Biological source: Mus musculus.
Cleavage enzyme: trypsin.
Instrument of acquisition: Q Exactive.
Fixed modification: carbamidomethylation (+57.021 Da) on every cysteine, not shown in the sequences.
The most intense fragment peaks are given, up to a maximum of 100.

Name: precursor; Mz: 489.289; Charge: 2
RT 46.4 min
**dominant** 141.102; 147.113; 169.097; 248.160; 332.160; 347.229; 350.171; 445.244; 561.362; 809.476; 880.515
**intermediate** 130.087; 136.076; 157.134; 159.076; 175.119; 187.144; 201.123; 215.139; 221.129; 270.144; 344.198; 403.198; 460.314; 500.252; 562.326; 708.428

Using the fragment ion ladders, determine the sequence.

Given a precursor m/z of 489.289 and a charge of 2+, the neutral mass equals 976.563 Da.

y ions, from the C-terminus, starting at water plus a proton (19.018):
y1 147.113: +128.095 = K
y2 248.160: +101.047 = T
y3 347.229: +99.069 = V
y4 460.314: +113.085 = L/I
y5 561.362: +101.048 = T
y6 708.428: +147.066 = F
y7 809.476: +101.048 = T
y8 880.515: +71.039 = A
MH+ exceeds the last y ion by 97.06, corresponding to P

b-ion series, N-terminus onward, starting at 1.007 (a proton):
b2 169.097: +168.090 = a mass that would fit A + P
b3 270.144: +101.047 = T

The peptide that matches is PATFTIVTK, with a calculated mass of 976.559 Da. Caveat: nothing in these steps tells L from I.

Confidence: 0.99
Assignments:
y_1	147.113
y_2	248.160
y_3	347.229
y_4	460.314
y_5	561.362
y_6	708.428
y_7	809.476
y_8	880.515
b_2	169.097
b_3	270.144
y_1-NH3	130.087
b_5-H2O	500.252
a_2	141.102
internal TI-CO	187.144
internal VT	201.123
internal TI	215.139
internal TFT-H2O	332.160
internal TFT	350.171